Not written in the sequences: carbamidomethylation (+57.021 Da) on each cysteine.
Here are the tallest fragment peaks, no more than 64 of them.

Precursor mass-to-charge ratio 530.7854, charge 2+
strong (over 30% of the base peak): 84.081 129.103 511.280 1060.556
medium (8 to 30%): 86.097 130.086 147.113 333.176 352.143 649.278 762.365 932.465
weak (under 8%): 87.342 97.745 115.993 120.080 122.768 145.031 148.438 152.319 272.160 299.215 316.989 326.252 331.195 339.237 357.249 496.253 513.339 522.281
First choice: KGLISNDGEK 99%
Chemical formula: C44H77N13O17
Precursor mass error: +0.2 ppm
Matched intensity: 65%
Bonds covered: 5 of 9
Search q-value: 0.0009
Protein's organism: Flavobacterium johnsoniae
Order not shown by the fragments: G2-L3, S5-D7, G8-E9
Peaks accounted for: y1 (147.113), y3 (333.176), y6 (649.278), y7 (762.365), y9 (932.465), y1-18 (129.103), y1-17 (130.086), prec (1060.556), imm K-17 (84.081), imm L/I (86.097)

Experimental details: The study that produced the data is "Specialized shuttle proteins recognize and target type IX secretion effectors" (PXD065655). The sample was taken from Flavobacterium johnsoniae. The sample: strain: CJ1827 (streptomycin-resistant derivative of ATCC 17061); material: cell lysate; medium: Casitone Yeast Extract (CYE); extract: anti-GFP co-immunoprecipitation after DSSO cross-linking. enzyme=trypsin. Mass spectrometer used: Q Exactive Plus. Fragments with a clear isotope pattern were recalculated as singly charged ions.